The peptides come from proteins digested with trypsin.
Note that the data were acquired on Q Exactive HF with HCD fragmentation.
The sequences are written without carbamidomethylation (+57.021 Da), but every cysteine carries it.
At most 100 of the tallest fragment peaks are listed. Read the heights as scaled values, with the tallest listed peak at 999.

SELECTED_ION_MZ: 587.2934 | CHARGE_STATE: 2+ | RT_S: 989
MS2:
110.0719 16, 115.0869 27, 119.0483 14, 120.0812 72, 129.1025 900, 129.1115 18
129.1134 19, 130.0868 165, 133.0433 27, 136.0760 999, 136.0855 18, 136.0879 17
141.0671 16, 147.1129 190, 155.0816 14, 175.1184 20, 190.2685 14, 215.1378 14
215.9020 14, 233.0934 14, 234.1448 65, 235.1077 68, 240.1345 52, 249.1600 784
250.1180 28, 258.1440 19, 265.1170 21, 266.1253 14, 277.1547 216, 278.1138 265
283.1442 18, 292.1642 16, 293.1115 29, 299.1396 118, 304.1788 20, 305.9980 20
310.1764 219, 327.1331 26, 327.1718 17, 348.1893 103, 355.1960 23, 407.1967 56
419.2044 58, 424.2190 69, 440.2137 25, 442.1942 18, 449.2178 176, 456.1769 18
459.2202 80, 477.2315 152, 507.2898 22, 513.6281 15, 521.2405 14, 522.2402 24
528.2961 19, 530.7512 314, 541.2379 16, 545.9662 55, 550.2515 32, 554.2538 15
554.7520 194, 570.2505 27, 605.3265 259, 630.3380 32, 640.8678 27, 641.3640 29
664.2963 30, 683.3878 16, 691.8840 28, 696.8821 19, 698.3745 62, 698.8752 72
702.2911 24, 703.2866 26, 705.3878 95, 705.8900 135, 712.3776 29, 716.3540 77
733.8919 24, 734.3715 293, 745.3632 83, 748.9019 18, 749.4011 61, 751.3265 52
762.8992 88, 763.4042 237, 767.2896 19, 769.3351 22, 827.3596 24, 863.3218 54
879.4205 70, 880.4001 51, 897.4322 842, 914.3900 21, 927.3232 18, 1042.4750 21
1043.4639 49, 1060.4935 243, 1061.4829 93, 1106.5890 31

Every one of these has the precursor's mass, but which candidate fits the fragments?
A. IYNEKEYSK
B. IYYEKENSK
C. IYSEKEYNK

(B)

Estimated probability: 0.99
Peak annotations: 129.10 [y1-H2O], 130.09 [y1-NH3], 136.08 [Y immonium], 147.11 [y1], 234.14 [y2], 240.13 [int. EK-H2O], 249.16 [a2], 258.14 [int. EK], 265.12 [int. YE-CO], 277.15 [b2], 293.11 [int. YE], 299.14 [int. YY-CO], 327.13 [int. YY], 348.19 [y3], 440.21 [b3], 449.22 [y7++], 456.18 [int. YYE], 459.22 [y4-H2O], 477.23 [y4], 522.24 [y8-NH3++], 530.75 [y8++], 550.25 [int. YEKE], 605.33 [y5], 716.35 [y6-H2O], 734.37 [y6], 879.42 [y7-H2O], 880.40 [y7-NH3], 897.43 [y7], 1042.48 [y8-H2O], 1043.46 [y8-NH3], 1060.49 [y8]